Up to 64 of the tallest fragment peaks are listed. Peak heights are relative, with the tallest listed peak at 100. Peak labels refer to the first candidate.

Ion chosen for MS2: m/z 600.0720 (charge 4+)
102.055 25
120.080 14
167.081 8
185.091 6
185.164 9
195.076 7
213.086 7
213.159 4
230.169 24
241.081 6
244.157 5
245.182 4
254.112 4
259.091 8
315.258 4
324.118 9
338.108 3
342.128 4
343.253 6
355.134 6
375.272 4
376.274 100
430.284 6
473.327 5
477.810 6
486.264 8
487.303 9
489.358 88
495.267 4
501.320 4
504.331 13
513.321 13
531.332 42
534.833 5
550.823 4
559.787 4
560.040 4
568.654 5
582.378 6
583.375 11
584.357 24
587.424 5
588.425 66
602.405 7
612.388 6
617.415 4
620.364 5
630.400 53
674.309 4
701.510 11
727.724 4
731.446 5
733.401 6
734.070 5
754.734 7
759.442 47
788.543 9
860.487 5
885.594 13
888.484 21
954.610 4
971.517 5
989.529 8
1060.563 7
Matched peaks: immonium E (102.06), int PS-H2O (167.08), int PS (185.09), int IV-CO (185.16), int IV (213.16), tag ion (230.17), int EE-H2O (241.08), y2++ (245.18), int EE (259.09), a1 (315.26), b1 (343.25), y1 (376.27), b2 (430.28), y7-H3PO4++ (477.81), y2 (489.36), b3-H2O (513.32), b3 (531.33), y8-H3PO4++ (534.83), y3 (588.43), a4 (602.41), b4-H2O (612.39), y10-H3PO4++ (620.36), b4 (630.40), y4 (701.51), a5 (731.45), b5 (759.44), y5 (788.54), a6 (860.49), y6 (885.59), b6 (888.48), y7-H3PO4 (954.61), b7-H2O (971.52), b7 (989.53), b8 (1060.56)
Peptide matches:
- (tmt)-LSTVEETAGNNS(ph)PSIVLK(tmt) | 99%
Chemical formula: C95[13C]8H176N23[15N]2O37P | Monoisotopic mass: 2396.2606 Da | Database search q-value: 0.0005 | Protein's organism: Danio rerio | Precursor neutral mass: 2396.259 Da | Residues the ladder does not order: G9-S12

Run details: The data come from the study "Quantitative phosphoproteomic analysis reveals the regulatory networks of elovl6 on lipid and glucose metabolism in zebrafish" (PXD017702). Biological source: Danio rerio. Sample conditions: material: liver; extract: IMAC phosphopeptide enrichment; tmt mix: wild type and elovl6 knockout livers. Digestion enzyme: trypsin. Mass spectrometer Q Exactive Plus, fragmentation HCD.